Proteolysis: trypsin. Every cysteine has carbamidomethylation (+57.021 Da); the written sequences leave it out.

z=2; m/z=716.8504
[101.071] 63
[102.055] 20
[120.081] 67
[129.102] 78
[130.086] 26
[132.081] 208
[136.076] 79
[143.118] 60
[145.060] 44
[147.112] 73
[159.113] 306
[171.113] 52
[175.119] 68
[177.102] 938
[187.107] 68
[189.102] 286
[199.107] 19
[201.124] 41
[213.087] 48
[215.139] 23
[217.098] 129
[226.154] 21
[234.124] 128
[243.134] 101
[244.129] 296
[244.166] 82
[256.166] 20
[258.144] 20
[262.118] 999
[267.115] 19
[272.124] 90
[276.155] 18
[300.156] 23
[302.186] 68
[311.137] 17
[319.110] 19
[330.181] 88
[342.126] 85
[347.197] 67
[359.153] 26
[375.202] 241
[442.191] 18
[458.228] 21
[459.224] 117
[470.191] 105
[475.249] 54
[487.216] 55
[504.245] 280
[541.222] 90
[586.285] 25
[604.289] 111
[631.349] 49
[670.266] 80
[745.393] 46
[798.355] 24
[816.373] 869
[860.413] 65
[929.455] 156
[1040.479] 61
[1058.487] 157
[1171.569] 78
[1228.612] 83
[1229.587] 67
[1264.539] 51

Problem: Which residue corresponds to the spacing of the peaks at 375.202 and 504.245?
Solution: Gap of 129.043 observed, consistent with residue mass 129.043 for glutamate (E).

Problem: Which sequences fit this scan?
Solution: FNIEIPDEQAEK (prob. 99%)

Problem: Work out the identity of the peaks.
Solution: {"imm. Q": 101.071, "imm. E": 102.055, "imm. F": 120.081, "y1-H2O": 129.102, "y1-NH3": 130.086, "y1": 147.112, "internal PD": 213.087, "internal IE-CO": 215.139, "a2": 234.124, "internal IE": 243.134, "y2-H2O": 258.144, "b2": 262.118, "y2": 276.155, "internal PDE": 342.126, "b3": 375.202, "y4-NH3": 458.228, "internal PDEQ": 470.191, "y4": 475.249, "b4-NH3": 487.216, "b4": 504.245, "internal PDEQA": 541.222, "y5": 604.289, "internal PDEQAE": 670.266, "y7-H2O": 798.355, "y7": 816.373, "y8": 929.455, "y9-H2O": 1040.479}

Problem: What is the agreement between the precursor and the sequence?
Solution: That is an error of -1.3 ppm, since the calculated m/z is 716.8514.

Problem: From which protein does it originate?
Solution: Acyl carrier protein (acpP, Q9ZLS1, Helicobacter pylori), residues 50 to 61.